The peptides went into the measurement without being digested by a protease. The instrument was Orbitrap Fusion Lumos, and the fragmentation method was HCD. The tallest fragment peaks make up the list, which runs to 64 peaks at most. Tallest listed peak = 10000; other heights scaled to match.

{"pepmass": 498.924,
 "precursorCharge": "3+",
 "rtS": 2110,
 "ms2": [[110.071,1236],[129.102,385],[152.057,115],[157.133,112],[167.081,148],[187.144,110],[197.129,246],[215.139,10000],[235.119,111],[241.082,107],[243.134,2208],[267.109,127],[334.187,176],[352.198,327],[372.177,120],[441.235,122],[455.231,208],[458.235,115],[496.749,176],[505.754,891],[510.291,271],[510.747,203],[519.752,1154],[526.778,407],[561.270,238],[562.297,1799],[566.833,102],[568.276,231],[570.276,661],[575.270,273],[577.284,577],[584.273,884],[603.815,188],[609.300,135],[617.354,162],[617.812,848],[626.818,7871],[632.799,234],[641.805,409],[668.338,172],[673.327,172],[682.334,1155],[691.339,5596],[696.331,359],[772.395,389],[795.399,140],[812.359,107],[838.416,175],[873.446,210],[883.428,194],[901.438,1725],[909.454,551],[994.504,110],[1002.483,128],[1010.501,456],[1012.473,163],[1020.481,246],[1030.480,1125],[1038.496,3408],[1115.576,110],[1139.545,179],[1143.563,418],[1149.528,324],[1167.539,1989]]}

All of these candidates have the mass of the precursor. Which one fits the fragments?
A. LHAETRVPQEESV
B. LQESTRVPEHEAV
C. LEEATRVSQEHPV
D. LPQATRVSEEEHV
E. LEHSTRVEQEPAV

Result: C, LEEATRVSQEHPV. The counts of b and y ions that match are 1 for A, 3 for B, 12 for C, 1 for D and 5 for E.

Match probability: 0.99
Ions assigned: {"imm. H": 110.07, "y2-18": 197.13, "y2": 215.14, "int(HP)": 235.12, "b2": 243.13, "int(EH)": 267.11, "y3-18": 334.19, "y3": 352.20, "b3": 372.18, "int(EATR)": 458.24, "y9^2+": 526.78, "y10^2+": 562.30, "y5": 609.30, "y11-18^2+": 617.81, "y11^2+": 626.82, "y12-18^2+": 682.33, "y12^2+": 691.34, "y6": 696.33, "y7": 795.40, "a10": 1115.58, "b10": 1143.56}